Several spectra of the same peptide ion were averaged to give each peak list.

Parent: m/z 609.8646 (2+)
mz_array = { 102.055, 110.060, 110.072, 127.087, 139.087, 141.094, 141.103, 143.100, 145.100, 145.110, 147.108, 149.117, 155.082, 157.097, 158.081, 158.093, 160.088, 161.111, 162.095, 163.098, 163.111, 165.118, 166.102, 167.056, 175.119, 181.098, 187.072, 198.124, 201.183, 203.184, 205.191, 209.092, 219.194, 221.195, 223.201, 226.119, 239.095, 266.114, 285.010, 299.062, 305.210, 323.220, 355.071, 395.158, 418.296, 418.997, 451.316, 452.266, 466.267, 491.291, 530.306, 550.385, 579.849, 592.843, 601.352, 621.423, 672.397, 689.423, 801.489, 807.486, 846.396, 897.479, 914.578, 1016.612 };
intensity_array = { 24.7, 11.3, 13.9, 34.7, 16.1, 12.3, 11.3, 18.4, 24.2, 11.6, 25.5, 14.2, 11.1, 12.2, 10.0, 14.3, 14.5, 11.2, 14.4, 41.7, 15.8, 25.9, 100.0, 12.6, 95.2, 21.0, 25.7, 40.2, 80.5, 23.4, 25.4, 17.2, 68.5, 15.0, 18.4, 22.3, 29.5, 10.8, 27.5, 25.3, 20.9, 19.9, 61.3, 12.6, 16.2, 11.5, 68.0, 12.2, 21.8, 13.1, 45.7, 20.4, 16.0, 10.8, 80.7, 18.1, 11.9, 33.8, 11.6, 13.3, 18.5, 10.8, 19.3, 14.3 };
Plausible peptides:
- [iTRAQ8plex]-RIDNQLR (confidence 0.98)
Modified residues: an iTRAQ 8-plex tag on the N-terminus; Chemical formula: C44[13C]7H91N18[15N]O15; Share of listed intensity explained: 20%; Bonds covered: 3 of 6; From protein: Protein translocase subunit SecA (secA, P10408); Organism: Escherichia coli
Assignments:
- 158.093: y1-NH3
- 175.119: y1
- 305.210: whole tag
- 466.267: b5²⁺
- 530.306: y4
- 601.352: precursor-NH3²⁺
- 672.397: b3-NH3
- 689.423: b3

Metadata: Sampled organism(s): Escherichia coli. The experiment used HCD for fragmentation.